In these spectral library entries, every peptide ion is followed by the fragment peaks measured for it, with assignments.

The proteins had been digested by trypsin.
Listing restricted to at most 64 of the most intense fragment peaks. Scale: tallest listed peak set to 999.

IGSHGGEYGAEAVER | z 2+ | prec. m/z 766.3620
367.210 -> I=39
427.683 -> I=20
474.276 -> I=34 = y4
494.899 -> I=17
509.252 -> I=35 = b6
526.255 -> I=38
545.239 -> I=20
566.263 -> I=47
578.232 -> I=50
593.300 -> I=31
603.293 -> I=50
603.327 -> I=35
630.113 -> I=12
664.295 -> I=44
664.804 -> I=46
681.288 -> I=34
681.324 -> I=53 = y13²⁺
681.806 -> I=69
682.652 -> I=12
709.822 -> I=132 = y14²⁺
712.483 -> I=16
713.373 -> I=15 = y7-H2O
714.820 -> I=50
735.198 -> I=20
735.304 -> I=31
736.853 -> I=28
743.746 -> I=51
757.367 -> I=117 = prec-H2O²⁺
757.855 -> I=33 = prec-NH3²⁺
763.266 -> I=41
770.606 -> I=28
801.320 -> I=27
801.355 -> I=32 = b8
836.398 -> I=29
894.437 -> I=69 = y8
894.457 -> I=57
895.416 -> I=23
900.635 -> I=13
1025.481 -> I=18
1045.277 -> I=29
1080.492 -> I=47 = y10
1137.509 -> I=61 = y11
1138.527 -> I=50
1193.508 -> I=32
1275.575 -> I=204
1532.730 -> I=999
Conf.: confident, 99%